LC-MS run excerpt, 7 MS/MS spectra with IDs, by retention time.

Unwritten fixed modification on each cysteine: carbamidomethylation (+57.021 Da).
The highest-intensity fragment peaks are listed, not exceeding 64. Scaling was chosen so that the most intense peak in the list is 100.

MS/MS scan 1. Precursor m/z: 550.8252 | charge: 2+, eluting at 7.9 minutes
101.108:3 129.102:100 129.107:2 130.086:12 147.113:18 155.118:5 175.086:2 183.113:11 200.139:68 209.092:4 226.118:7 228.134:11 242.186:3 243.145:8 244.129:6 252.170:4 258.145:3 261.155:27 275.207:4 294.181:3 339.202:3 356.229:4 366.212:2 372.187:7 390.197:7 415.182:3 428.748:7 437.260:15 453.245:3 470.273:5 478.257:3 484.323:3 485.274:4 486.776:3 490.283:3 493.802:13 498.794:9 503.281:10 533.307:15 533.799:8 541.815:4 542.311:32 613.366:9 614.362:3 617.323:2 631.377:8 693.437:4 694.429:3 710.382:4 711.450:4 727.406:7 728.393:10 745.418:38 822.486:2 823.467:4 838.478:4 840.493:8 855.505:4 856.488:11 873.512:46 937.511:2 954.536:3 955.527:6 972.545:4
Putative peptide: NLKNKLENK, probable, 85%; or NLKNKIENK, unlikely, 10%
Mods: none; Formula: C47H85N15O15; Calculated mass: 1099.6350 Da; Matched intensity: 82%; Bonds covered: 8 of 8; Stretches of unproven order: none
Labelled peaks for the leading candidate: 129.102 y1-H2O; 200.139 a2; 873.512 y7; 745.418 y6; 542.311 parent-NH3²⁺; 261.155 y2; 147.113 y1; 437.260 y7²⁺; 493.802 y8²⁺; 130.086 y1-NH3; 856.488 y7-NH3; 228.134 b2; 728.393 y6-NH3; 503.281 y4; 613.366 y5-H2O; 631.377 y5; 840.493 b7; 243.145 y2-H2O; 372.187 y3-H2O; 390.197 y3; 727.406 y6-H2O; 428.748 y7-NH3²⁺; 244.129 y2-NH3; 470.273 b4; 356.229 b3; 541.815 parent-H2O²⁺; 823.467 b7-NH3; 485.274 y4-H2O; 693.437 b6-H2O; 855.505 y7-H2O; 711.450 b6; 339.202 b3-NH3; 954.536 b8; 453.245 b4-NH3; 242.186 internal-LK; 694.429 b6-NH3; 484.323 internal-LKNK; 101.108 K immonium; 937.511 b8-NH3; 822.486 b7-H2O

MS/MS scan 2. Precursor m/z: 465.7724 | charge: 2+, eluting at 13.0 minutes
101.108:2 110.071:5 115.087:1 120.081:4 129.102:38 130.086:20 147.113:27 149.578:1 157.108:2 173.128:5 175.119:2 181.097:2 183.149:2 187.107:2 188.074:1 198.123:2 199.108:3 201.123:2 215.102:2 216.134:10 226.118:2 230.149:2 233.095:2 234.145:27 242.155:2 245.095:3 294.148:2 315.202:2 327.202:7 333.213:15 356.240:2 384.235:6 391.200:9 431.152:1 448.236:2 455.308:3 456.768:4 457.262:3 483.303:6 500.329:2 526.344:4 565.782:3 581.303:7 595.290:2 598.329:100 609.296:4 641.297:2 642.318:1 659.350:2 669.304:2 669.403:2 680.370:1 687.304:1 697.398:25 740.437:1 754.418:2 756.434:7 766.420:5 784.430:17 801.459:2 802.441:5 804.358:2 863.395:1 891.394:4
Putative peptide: RNIVDVSK, confident, 99%
Mods: none; Formula: C39H71N13O13; Calculated mass: 929.5294 Da; Matched intensity: 78%; Bonds covered: 5 of 7; Protein: Magnesium-dependent phosphatase 1 (MDP1, Q86V88); Position in protein: 126-133; Protein's organism: Homo sapiens; Stretches of unproven order: R1-I3
Labelled peaks: 598.329 b5; 129.102 y1-H2O; 147.113 y1; 234.145 y2; 697.398 b6; 130.086 y1-NH3; 784.430 b7; 333.213 y3; 216.134 y2-H2O; 756.434 a7; 327.202 internal-NIV; 581.303 b5-NH3; 483.303 b4; 384.235 b3; 766.420 b7-H2O; 456.768 parent-H2O²⁺; 455.308 a4; 457.262 parent-NH3²⁺; 669.403 a6; 215.102 internal-VD; 448.236 y4; 356.240 a3; 242.155 b4²⁺; 101.108 K immonium; 315.202 y3-H2O; 187.107 internal-VS; 680.370 b6-NH3

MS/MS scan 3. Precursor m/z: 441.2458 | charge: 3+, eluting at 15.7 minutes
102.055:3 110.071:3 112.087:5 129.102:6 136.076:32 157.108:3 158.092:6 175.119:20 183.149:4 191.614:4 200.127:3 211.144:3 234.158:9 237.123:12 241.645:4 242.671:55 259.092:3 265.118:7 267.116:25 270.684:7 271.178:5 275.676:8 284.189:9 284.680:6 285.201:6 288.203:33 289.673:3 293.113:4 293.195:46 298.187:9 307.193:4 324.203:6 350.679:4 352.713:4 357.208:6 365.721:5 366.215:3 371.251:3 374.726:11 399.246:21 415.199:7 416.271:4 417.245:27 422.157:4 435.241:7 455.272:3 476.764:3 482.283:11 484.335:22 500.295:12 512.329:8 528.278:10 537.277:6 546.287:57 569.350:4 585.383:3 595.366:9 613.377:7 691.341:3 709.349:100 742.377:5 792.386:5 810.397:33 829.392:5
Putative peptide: RKNITYEELR, confident, 99%
Mods: none; Formula: C57H96N18O18; Calculated mass: 1320.7150 Da; Matched intensity: 63%; Bonds covered: 8 of 9; Protein: OCIA domain-containing protein 1 (OCIAD1, Q9NX40); Position in protein: 194-203; Protein's organism: Homo sapiens; Stretches of unproven order: R1-K2
Labelled peaks: 709.349 y5; 546.287 y4; 288.203 y2; 810.397 y6; 136.076 Y immonium; 417.245 y3; 484.335 a4; 399.246 b3; 175.119 y1; 237.123 internal-TY-CO; 528.278 y4-H2O; 298.187 b5-H2O²⁺; 595.366 b5-H2O; 512.329 b4; 265.118 internal-TY; 613.377 b5; 435.241 parent-H2O³⁺; 158.092 y1-NH3; 285.201 b2; 112.087 R-NH3 immonium; 271.178 y2-NH3; 792.386 y6-H2O; 191.614 b3-NH3²⁺; 307.193 b5²⁺; 422.157 internal-YEE; 293.113 internal-YE; 157.108 y1-H2O; 259.092 internal-EE; 691.341 y5-H2O; 371.251 a3; 585.383 a5; 200.127 b3²⁺; 102.055 E immonium

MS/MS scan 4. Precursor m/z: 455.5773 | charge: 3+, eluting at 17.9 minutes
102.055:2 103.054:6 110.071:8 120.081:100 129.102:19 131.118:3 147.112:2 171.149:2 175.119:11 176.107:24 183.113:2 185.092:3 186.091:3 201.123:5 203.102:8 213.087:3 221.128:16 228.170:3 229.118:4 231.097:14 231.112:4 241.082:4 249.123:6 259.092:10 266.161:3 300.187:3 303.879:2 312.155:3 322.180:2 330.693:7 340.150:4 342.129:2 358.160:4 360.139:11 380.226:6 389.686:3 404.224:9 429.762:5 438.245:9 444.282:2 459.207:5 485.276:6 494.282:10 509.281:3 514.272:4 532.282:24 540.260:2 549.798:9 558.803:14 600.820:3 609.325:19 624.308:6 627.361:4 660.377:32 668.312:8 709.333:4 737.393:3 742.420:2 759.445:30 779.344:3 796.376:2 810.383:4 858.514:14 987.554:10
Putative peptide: FTEEVVKQTQR, confident, 99%
Mods: none; Formula: C59H97N17O20; Calculated mass: 1363.7096 Da; Matched intensity: 75%; Bonds covered: 9 of 10; Protein: 4-trimethylaminobutyraldehyde dehydrogenase (ALDH9A1, P49189); Position in protein: 304-314; Protein's organism: Homo sapiens; Stretches of unproven order: T9-Q10
Labelled peaks: 120.081 F immonium; 660.377 y5; 759.445 y6; 532.282 y4; 609.325 y10²⁺; 221.128 a2; 231.097 internal-TE; 558.803 y9²⁺; 858.514 y7; 175.119 y1; 360.139 internal-TEE; 987.554 y8; 494.282 y8²⁺; 259.092 internal-EE; 549.798 y9-H2O²⁺; 404.224 y3; 203.102 internal-TE-CO; 330.693 y5²⁺; 485.276 y8-H2O²⁺; 380.226 y6²⁺; 249.123 b2; 429.762 y7²⁺; 459.207 internal-TEEV; 201.123 internal-EV-CO; 358.160 internal-EEV; 241.082 internal-EE-H2O; 231.112 b2-H2O; 514.272 y4-H2O; 229.118 internal-EV; 340.150 internal-EEV-H2O; 213.087 internal-TE-H2O; 228.170 internal-VK; 742.420 y6-NH3; 102.055 E immonium; 342.129 internal-TEE-H2O; 322.180 y5-NH3²⁺

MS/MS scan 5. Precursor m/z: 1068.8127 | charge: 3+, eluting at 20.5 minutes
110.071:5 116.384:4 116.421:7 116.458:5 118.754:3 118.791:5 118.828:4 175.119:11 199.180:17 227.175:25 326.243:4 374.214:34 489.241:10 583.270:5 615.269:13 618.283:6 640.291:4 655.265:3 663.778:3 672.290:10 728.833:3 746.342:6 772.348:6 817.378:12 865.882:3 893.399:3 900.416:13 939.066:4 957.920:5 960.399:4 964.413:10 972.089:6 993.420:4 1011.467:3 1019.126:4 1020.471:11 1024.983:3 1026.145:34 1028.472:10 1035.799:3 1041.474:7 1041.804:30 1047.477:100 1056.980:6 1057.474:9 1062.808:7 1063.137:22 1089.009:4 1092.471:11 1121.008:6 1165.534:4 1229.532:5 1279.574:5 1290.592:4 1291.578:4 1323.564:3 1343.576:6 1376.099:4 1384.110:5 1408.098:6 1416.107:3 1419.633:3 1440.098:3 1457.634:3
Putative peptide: LLVSM[+15.9949]CQGNRDENQSINHQM[+15.9949]AQEDAQR, confident, 99%
Mods: oxidation on M5 and oxidation on M20; Formula: C125H206N44O49S3; Calculated mass: 3203.4142 Da; Matched intensity: 73%; Bonds covered: 16 of 26; Protein: Annexin A7 (ANXA7, P20073); Position in protein: 322-348; Protein's organism: Homo sapiens; Stretches of unproven order: S4-D11, N13-Q14, A25-Q26
Labelled peaks: 1047.477 parent-CH4SO³⁺; 374.214 y3; 227.175 b2; 1063.137 parent-NH3³⁺; 199.180 a2; 615.269 y10²⁺; 900.416 y8-CH4SO; 817.378 y7; 175.119 y1; 1092.471 y9; 964.413 y8; 672.290 y11²⁺; 489.241 y4; 1028.472 y9-CH4SO; 1057.474 b18²⁺ isotope; 1062.808 parent-H2O³⁺; 1343.576 y11; 746.342 y6; 1408.098 y24-CH4SO²⁺; 772.348 y13²⁺; 618.283 y5; 1121.008 b19²⁺; 1056.980 b18²⁺; 583.270 y10-CH4SO²⁺; 110.071 H immonium; 1229.532 y10; 1279.574 y11-CH4SO; 957.920 y16²⁺; 1165.534 y10-CH4SO; 993.420 y25³⁺; 640.291 y11-CH4SO²⁺; 1290.592 b11; 960.399 y24³⁺; 326.243 b3; 893.399 y15²⁺; 865.882 b15-H2O²⁺; 1419.633 b12; 1416.107 b24²⁺; 1440.098 y24²⁺; 663.778 y11-NH3²⁺; 728.833 y12²⁺

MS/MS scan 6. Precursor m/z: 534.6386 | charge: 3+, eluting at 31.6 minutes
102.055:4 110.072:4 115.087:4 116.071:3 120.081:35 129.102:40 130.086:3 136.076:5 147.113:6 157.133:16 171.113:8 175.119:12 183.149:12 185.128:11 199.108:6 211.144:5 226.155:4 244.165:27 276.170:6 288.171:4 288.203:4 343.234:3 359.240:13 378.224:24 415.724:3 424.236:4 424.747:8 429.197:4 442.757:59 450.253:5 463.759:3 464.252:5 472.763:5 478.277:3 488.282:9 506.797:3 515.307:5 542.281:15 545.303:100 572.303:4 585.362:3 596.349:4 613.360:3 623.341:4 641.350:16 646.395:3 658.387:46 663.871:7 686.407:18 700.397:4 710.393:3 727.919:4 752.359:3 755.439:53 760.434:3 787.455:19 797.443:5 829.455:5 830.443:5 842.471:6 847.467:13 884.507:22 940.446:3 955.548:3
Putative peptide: FKKLENSPLGEALR, confident, 99%
Mods: none; Formula: C72H120N20O21; Calculated mass: 1600.8937 Da; Matched intensity: 56%; Bonds covered: 11 of 13; Protein: OCIA domain-containing protein 1 (OCIAD1, Q9NX40); Position in protein: 102-115; Protein's organism: Homo sapiens; Stretches of unproven order: K3-E5
Labelled peaks: 545.303 y5; 755.439 y7; 658.387 y6; 120.081 F immonium; 378.224 y7²⁺; 157.133 internal-AL-CO; 847.467 b7; 359.240 y3; 183.149 internal-PL-CO; 175.119 y1; 185.128 internal-AL; 488.282 y4; 171.113 internal-LG; 663.871 y12²⁺; 842.471 y8; 276.170 b2; 211.144 internal-PL; 472.763 b8²⁺; 830.443 b7-NH3; 464.252 b8-NH3²⁺; 829.455 b7-H2O; 424.236 b7²⁺; 288.203 y2; 102.055 E immonium; 727.919 y13²⁺; 463.759 b8-H2O²⁺; 415.724 b7-NH3²⁺; 646.395 b5; 760.434 b6

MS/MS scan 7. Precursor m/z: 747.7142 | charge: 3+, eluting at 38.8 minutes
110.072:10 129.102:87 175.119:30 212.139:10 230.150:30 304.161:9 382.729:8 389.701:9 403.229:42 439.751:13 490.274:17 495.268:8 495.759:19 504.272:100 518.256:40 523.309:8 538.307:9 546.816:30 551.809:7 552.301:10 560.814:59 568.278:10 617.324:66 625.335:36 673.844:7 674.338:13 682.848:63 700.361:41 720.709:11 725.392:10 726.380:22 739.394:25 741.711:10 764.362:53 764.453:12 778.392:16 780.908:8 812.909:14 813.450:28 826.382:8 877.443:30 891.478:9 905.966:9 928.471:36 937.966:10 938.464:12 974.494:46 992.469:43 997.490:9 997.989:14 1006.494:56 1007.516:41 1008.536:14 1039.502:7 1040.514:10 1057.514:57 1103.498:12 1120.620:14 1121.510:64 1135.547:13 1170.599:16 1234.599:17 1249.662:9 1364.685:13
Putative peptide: TKHRLQNEIEDLM[+15.9949]VDVER, confident, 99%
Mods: oxidation on M13; Formula: C93H157N29O33S; Calculated mass: 2240.1219 Da; Matched intensity: 80%; Bonds covered: 15 of 17; Stretches of unproven order: T1-K2, L5-Q6
Labelled peaks: 504.272 b8²⁺; 617.324 y5; 1121.510 y9; 682.848 b11²⁺; 560.814 b9²⁺; 1057.514 y9-CH4SO; 1006.494 y16²⁺; 764.362 y6; 974.494 y16-CH4SO²⁺; 992.469 y8; 403.229 y3; 700.361 y6-CH4SO; 518.256 y4; 625.335 b10²⁺; 928.471 y8-CH4SO; 877.443 y7; 230.150 b2; 175.119 y1; 813.450 y7-CH4SO; 739.394 b12²⁺; 726.380 parent-CH4SO³⁺; 495.759 b8-NH3²⁺; 1234.599 y10; 1170.599 y10-CH4SO; 1120.620 b9; 812.909 b13²⁺; 997.989 y16-NH3²⁺; 439.751 b7²⁺; 674.338 b11-NH3²⁺; 1364.685 b11; 938.464 y15²⁺ isotope; 764.453 b6; 1103.498 y9-H2O; 212.139 b2-H2O; 110.072 H immonium; 741.711 parent-H2O³⁺; 552.301 b9-NH3²⁺; 937.966 y15²⁺; 1249.662 b10; 905.966 y15-CH4SO²⁺; 997.490 y16-H2O²⁺; 304.161 y2; 495.268 b8-H2O²⁺; 523.309 b4; 382.729 b6²⁺; 673.844 b11-H2O²⁺; 551.809 b9-H2O²⁺

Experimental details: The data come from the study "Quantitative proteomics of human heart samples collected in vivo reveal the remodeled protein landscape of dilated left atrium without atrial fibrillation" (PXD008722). The sample is from Homo sapiens. Sample details: material: right atrium biopsy; clinical group: mitral valve regurgitation; fraction: 12. Digest: trypsin. The mass spectrometer used was Q Exactive, with HCD as the fragmentation method.